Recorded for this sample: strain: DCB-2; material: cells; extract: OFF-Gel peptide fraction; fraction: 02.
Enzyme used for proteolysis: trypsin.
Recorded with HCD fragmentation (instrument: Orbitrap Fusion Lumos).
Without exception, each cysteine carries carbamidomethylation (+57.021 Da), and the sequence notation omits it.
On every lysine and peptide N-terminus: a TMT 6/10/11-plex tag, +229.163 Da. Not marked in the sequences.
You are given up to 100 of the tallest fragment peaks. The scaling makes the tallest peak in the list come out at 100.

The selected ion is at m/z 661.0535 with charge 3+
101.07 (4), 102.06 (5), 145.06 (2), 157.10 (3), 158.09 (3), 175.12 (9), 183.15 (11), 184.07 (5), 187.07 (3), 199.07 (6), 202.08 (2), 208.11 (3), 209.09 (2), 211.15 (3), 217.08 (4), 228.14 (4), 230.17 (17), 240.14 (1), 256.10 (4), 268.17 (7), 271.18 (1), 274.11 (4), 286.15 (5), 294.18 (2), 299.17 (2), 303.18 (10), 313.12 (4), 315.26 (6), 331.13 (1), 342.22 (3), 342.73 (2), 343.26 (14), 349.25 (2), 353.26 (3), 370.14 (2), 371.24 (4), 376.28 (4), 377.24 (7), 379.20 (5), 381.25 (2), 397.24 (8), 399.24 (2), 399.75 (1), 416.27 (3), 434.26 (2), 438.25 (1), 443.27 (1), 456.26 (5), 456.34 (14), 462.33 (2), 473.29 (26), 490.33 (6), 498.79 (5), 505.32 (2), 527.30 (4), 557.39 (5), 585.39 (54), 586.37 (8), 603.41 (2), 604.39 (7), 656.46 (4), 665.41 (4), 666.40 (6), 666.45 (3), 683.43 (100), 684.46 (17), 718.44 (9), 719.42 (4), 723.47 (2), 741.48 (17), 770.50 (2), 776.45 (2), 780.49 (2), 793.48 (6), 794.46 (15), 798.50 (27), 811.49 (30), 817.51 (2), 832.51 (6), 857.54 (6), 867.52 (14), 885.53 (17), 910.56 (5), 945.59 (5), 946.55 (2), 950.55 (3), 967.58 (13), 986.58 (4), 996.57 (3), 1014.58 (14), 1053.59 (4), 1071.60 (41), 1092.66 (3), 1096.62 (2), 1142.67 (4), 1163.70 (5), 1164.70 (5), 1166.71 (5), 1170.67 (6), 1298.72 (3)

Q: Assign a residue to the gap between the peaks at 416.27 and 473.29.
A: A difference of 57.02 is observed; it matches glycine (G), residue mass 57.02.

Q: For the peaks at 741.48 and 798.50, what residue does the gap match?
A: A gap of 57.02 fits glycine (G), residue mass 57.02.

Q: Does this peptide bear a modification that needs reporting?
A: None to report.

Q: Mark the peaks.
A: imm Q 101.07, imm E 102.06, int. GS 145.06, int. VG 157.10, y1-NH3 158.09, y1 175.12, int. PI-CO 183.15, int. GGS-H2O 184.07, int. EG 187.07, int. SE-H2O 199.07, int. GGS 202.08, int. PI 211.15, int. SE 217.08, int. VQ 228.14, whole tag 230.17, int. GSE-H2O 256.10, int. PIG 268.17, int. GSE 274.11, y3-NH3 286.15, int. GLGA 299.17, y3 303.18, a1 315.26, int. GGSE 331.13, y7^2 342.22, b1 343.26, int. PIGL 381.25, y4-NH3 399.24, y4 416.27, y5-NH3 456.26, b2 456.34, y5 473.29, a3 557.39, b3 585.39, y6 586.37, a4 656.46, y7-NH3 666.40, b4-H2O 666.45, y7 683.43, b4 684.46, b5-H2O 723.47, b5 741.48, a6 770.50, b6-H2O 780.49, y8-NH3 794.46, b6 798.50, y8 811.49, a7 857.54, b7-H2O 867.52, b7 885.53, y9 910.56, y10-NH3 950.55, y10 967.58, a8 986.58, b8-H2O 996.57, b8 1014.58, b9-H2O 1053.59, b9 1071.60, y11 1096.62, a10 1142.67, b10 1170.67, b11 1298.72

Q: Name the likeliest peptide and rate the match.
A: ILEVGGSEGVQPIGLGAR - 99%
Probable co-eluting peptide: FIIDVEK/2 at m/z 661.42, with y1 376.28, b2 490.33, y2 505.32, b3 603.41, y3 604.39, b4 718.44, y4 719.42, b5 817.51, y5 832.51, y6 945.59, b6 946.55